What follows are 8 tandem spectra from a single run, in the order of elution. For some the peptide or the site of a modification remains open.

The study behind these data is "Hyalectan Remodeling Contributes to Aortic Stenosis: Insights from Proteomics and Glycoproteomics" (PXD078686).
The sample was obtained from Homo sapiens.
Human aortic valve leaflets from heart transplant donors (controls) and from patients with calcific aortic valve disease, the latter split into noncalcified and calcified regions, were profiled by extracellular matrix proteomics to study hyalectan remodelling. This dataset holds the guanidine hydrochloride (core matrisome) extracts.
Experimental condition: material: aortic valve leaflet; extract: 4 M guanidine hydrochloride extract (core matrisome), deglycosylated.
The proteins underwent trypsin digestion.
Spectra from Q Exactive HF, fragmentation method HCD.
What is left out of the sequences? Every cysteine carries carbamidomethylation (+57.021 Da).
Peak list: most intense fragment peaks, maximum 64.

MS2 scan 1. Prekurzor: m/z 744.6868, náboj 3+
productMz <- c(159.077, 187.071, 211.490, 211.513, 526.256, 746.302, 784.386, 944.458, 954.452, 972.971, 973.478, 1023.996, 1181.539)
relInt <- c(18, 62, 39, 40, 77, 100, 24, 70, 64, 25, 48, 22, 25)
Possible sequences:
#1 GETGPAGRP[Oxidation]GEVGPP[Oxidation]GP[Oxidation]P[Oxidation]GPAGEK: 0.15
#2 GETGPAGRP[Oxidation]GEVGPP[Oxidation]GPP[Oxidation]GP[Oxidation]AGEK: 0.15
Positional isomers that this scan does not fully resolve.
Labelled peaks, assuming the first:
- 784.39: y8+
- 954.45: y10+
- 526.26: y11++
- 944.46: y20++
- 972.97: y21++
- 187.07: b2+
- 1181.54: b13+
- 159.08: a2+
- 973.48: y21++ isotope

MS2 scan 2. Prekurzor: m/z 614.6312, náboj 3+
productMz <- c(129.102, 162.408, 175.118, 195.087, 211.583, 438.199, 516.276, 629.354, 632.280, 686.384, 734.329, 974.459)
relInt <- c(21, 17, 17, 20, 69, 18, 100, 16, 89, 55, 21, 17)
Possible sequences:
#1 GHP[Oxidation]GPP[Oxidation]GPP[Oxidation]GEQGLP[Oxidation]GAAGK: 0.30
Labelled peaks:
- 516.28: y6+
- 629.35: y7+
- 686.38: y8+
- 195.09: b2+
- 632.28: b7+
- 129.10: y1-H2O+
- 438.20: internal-P[Oxidation]GPP[Oxidation]G

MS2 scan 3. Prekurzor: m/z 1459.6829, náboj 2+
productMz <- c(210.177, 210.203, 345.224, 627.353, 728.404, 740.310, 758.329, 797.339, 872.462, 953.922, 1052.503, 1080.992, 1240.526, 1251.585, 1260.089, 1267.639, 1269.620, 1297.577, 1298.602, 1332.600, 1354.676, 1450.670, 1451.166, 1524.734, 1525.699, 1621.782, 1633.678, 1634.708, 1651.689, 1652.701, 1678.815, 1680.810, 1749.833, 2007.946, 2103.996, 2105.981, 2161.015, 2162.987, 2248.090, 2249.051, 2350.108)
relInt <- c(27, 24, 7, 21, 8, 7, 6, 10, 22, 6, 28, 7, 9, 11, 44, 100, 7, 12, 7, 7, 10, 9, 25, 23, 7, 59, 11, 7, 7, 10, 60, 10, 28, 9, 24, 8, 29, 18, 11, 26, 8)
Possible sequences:
#1 GPTGSP[Oxidation]GTSGPP[Oxidation]GSAGPP[Oxidation]GSP[Oxidation]GPQGSTGPQGIR: 0.35
Labelled peaks:
- 345.22: y3+
- 627.35: y6+
- 728.40: y7+
- 872.46: y9+
- 1267.64: y13+
- 1354.68: y14+
- 1524.73: y16+
- 1621.78: y17+
- 1678.82: y18+
- 1749.83: y19+
- 2104.00: y23+
- 1052.50: y23++
- 2161.02: y24+
- 2248.09: y25+
- 1260.09: y28++
- 758.33: b9+
- 1240.53: b15+
- 1297.58: b16+
- 1651.69: b20+
- 1251.59: y28-NH3++
- 740.31: b9-H2O+
- 797.34: b10-H2O+
- 1633.68: b20-H2O+
- 1450.67: precursor-H2O++
- 1451.17: precursor-NH3++
- 1652.70: b20+ isotope

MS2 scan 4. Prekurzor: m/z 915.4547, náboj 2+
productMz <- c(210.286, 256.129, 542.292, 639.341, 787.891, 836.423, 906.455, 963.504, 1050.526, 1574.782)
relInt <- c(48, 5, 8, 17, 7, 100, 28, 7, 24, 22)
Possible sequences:
#1 TGPP[Oxidation]GPSGISGPP[Oxidation]GPP[Oxidation]GPAGK: 0.30
Labelled peaks:
- 542.29: y6+
- 639.34: y7+
- 906.46: y10+
- 963.50: y11+
- 1050.53: y12+
- 1574.78: y18+
- 787.89: y18++
- 836.42: y19++
- 256.13: b3+

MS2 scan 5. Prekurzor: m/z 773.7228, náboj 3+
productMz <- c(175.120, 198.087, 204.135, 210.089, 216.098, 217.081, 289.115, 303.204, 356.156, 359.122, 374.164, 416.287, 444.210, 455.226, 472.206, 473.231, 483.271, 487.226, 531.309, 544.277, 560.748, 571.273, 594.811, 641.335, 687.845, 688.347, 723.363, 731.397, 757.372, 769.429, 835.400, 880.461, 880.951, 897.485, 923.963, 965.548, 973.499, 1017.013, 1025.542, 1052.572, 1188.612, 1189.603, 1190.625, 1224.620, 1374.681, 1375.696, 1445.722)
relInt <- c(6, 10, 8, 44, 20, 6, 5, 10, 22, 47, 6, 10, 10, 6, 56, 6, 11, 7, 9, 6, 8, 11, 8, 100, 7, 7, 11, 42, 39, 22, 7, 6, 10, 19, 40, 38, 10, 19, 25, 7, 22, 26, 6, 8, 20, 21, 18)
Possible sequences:
#1 ASQSVSSNLAWYQQKP[Oxidation]GQAPR: 0.60
#2 ASQSVSSNLAWYQQKPGQAP[Oxidation]R: 0.15
Positional isomers that this scan does not fully resolve.
Labelled peaks, assuming the first:
- 175.12: y1+
- 641.34: y6+
- 769.43: y7+
- 897.49: y8+
- 1025.54: y9+
- 1188.61: y10+
- 594.81: y10++
- 1374.68: y11+
- 687.85: y11++
- 1445.72: y12+
- 723.36: y12++
- 880.46: y15++
- 923.96: y16++
- 973.50: y17++
- 1017.01: y18++
- 374.16: b4+
- 473.23: b5+
- 356.16: b4-H2O+
- 455.23: b5-H2O+
- 198.09: internal-SQ-H2O
- 216.10: internal-SQ
- 289.12: internal-SSN
- 688.35: y11++ isotope
- 1375.70: y11+ isotope

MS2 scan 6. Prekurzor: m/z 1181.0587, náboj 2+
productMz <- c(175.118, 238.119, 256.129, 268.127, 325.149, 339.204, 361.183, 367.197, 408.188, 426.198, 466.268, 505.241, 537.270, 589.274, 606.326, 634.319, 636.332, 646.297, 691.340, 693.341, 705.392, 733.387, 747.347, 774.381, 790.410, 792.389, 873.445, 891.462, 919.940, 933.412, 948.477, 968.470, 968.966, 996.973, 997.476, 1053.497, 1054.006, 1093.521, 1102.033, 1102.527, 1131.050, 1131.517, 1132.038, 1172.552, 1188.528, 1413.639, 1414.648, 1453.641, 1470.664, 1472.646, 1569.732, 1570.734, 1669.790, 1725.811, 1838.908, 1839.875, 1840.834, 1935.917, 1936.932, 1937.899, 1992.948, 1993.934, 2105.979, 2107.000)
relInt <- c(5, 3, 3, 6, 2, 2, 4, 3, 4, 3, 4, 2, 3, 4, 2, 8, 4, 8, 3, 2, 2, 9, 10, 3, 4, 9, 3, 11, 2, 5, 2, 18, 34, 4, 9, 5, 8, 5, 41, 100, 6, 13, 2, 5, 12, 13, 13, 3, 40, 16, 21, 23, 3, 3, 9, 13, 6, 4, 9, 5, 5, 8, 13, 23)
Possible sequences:
#1 TGPP[Oxidation]GPP[Oxidation]GVVGPQGPTGETGPMGER: 0.75
Labelled peaks:
- 175.12: y1+
- 361.18: y3+
- 589.27: y5+
- 646.30: y6+
- 747.35: y7+
- 933.41: y9+
- 1131.52: y11+
- 1188.53: y12+
- 1413.64: y14+
- 1470.66: y15+
- 1569.73: y16+
- 1725.81: y18+
- 919.94: y19++
- 1935.92: y20+
- 968.47: y20++
- 1992.95: y21+
- 996.97: y21++
- 2105.98: y22+
- 1053.50: y22++
- 1102.03: y23++
- 256.13: b3+
- 426.20: b5+
- 792.39: b9+
- 891.46: b10+
- 948.48: b11+
- 1453.64: y15-NH3+
- 1093.52: y23-NH3++
- 238.12: b3-H2O+
- 408.19: b5-H2O+
- 505.24: b6-H2O+
- 774.38: b9-H2O+
- 873.45: b10-H2O+
- 1172.55: precursor-NH3++
- 268.13: internal-GPP[Oxidation]
- 325.15: internal-GPP[Oxidation]G
- 367.20: internal-PP[Oxidation]GV
- 466.27: internal-PP[Oxidation]GVV
- 537.27: internal-P[Oxidation]GPP[Oxidation]GV
- 968.97: y20++ isotope
- 997.48: y21++ isotope
- 1054.01: y22++ isotope
- 1102.53: y23++ isotope
- 1414.65: y14+ isotope
- 1570.73: y16+ isotope
- 1936.93: y20+ isotope

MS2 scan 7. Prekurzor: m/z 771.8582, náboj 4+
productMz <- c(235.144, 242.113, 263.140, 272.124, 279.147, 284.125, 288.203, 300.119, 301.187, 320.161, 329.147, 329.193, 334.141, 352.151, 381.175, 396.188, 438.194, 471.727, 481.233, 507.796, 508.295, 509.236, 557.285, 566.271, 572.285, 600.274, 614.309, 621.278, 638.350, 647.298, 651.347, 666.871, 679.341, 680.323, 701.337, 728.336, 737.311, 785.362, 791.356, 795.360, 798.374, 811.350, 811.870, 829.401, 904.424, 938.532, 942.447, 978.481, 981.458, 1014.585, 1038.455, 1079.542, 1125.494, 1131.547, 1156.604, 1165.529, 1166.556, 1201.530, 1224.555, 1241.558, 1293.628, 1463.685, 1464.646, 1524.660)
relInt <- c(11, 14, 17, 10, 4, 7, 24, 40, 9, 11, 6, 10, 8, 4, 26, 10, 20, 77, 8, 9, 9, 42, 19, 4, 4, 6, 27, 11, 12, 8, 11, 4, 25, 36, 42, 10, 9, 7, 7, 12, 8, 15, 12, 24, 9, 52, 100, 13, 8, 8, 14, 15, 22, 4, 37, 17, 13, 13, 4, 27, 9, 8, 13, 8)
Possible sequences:
#1 GLP[Oxidation]GPP[Oxidation]GAP[Oxidation]GPQGFQGPPGEP[Oxidation]GEP[Oxidation]GASGPMGPR: 0.35
Labelled peaks:
- 329.19: y3+
- 557.29: y5+
- 279.15: y5++
- 614.31: y6+
- 701.34: y7+
- 829.40: y9+
- 942.45: y10+
- 471.73: y10++
- 1241.56: y13+
- 621.28: y13++
- 1524.66: y16+
- 679.34: b8+
- 1131.55: b13+
- 1463.69: b16+
- 651.35: a8+
- 242.11: internal-P[Oxidation]GA
- 284.13: internal-PGE
- 300.12: internal-GEP[Oxidation]
- 329.15: internal-P[Oxidation]GAS
- 381.18: internal-P[Oxidation]GPP[Oxidation]
- 396.19: internal-P[Oxidation]GPQ
- 509.24: internal-P[Oxidation]GPP[Oxidation]GA
- 600.27: internal-P[Oxidation]GPQGF

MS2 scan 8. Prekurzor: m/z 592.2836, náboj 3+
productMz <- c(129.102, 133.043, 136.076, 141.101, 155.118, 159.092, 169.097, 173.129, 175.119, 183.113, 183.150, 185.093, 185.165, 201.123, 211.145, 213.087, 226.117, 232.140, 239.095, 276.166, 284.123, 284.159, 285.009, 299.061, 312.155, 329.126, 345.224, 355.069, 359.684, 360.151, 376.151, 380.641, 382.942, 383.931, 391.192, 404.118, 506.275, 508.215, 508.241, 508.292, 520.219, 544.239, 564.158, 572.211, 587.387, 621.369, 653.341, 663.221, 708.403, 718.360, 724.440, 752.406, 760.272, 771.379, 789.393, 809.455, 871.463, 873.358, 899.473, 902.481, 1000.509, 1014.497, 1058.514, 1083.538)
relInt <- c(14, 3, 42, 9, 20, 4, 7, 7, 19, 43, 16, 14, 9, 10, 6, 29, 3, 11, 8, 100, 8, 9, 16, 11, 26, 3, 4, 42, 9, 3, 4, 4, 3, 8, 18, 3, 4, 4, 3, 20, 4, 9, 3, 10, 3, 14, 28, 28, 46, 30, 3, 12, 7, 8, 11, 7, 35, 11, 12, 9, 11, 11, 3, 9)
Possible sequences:
#1 VCQDCPLLAPLN[Deamidated]DTR via the M+2 peak: 0.40
Labelled peaks:
- 175.12: y1+
- 276.17: y2+
- 391.19: y3+
- 663.22: b5+
- 760.27: b6+
- 873.36: b7+
- 133.04: imm. C(cam)